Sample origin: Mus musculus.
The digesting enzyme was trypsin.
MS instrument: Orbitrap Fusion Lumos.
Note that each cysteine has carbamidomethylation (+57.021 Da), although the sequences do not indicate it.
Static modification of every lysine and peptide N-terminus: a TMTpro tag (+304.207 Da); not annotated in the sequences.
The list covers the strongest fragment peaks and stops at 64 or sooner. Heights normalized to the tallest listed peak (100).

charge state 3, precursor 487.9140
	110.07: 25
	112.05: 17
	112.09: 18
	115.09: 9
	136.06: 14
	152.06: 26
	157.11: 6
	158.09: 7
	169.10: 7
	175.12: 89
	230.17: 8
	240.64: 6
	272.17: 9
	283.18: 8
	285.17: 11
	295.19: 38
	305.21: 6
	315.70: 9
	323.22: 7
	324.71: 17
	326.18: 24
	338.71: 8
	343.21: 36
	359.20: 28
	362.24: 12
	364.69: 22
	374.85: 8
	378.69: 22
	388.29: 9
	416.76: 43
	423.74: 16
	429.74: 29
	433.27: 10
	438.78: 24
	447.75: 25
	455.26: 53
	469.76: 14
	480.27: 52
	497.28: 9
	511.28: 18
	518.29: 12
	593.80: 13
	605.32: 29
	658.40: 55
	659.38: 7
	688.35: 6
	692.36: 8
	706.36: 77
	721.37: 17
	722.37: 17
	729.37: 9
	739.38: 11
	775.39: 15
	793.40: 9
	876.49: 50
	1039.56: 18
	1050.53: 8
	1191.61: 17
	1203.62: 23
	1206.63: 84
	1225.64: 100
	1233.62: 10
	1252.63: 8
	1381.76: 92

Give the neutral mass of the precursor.
1460.720 Da; that is (m/z − 1.00728) times 3.

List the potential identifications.
GARS(+79.97)PEHPAR
Certainty: secure

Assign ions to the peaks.
110.07 immonium H
112.09 immonium R-17
157.11 y1-18
158.09 y1-17
175.12 y1
240.64 y4(2+)
295.19 b3(2+)
305.21 whole tag
326.18 y3-17
343.21 y3
362.24 b1
378.69 b4(2+)
433.27 b2
455.26 precursor-98(3+)
480.27 y4
511.28 b7-98(2+)
658.40 b4-98
688.35 y6-18
706.36 y6
775.39 y7-98

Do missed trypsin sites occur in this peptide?
1 in total, after R3.

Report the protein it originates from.
Unconventional myosin-XVIIIa (Myo18a, A0A4Y5WWJ7), residues 122 to 131.

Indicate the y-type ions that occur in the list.
y1, y3, y4 and y6.

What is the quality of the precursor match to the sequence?
Calc. m/z 487.9143, error -0.6 ppm.